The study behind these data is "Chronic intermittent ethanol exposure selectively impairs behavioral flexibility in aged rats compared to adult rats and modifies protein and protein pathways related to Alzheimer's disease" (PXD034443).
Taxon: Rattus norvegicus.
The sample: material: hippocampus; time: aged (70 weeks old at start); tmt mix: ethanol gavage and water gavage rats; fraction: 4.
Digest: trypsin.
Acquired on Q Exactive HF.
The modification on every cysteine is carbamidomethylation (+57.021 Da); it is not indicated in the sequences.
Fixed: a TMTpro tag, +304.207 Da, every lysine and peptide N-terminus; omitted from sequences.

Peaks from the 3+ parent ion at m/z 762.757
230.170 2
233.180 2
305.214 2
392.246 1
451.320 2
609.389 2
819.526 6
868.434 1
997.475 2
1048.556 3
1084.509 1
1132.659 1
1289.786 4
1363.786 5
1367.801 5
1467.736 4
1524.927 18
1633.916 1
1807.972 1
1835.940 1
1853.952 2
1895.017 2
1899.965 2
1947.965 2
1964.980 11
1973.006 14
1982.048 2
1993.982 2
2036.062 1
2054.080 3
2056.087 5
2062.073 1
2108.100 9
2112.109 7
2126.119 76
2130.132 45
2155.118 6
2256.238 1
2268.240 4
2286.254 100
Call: SSSSSQESLNRPLSAK (fairly high)
Elemental formula: C83[13C]14H166N24[15N]4O34
Theoretical neutral mass: 2285.2472 Da
Share of listed intensity explained: 37%
Bond coverage: 9 of 15
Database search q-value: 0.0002
Protein: Cytoplasmic linker associated protein 1 (Clasp1, F1LNQ9)
Organism: Rattus norvegicus
Observed mass: 2285.249 Da
Order not shown by the fragments: S5-Q6, L9-R11, P12-L13, S14-A15
Peaks accounted for: [(451.320, "y1"), (609.389, "y3"), (819.526, "y5"), (1289.786, "y9"), (1633.916, "y12"), (1807.972, "y14"), (1895.017, "y15"), (392.246, "b1"), (868.434, "b6"), (997.475, "b7"), (1084.509, "b8"), (1467.736, "b11"), (1835.940, "b15"), (2286.254, "precursor"), (305.214, "intact tag")]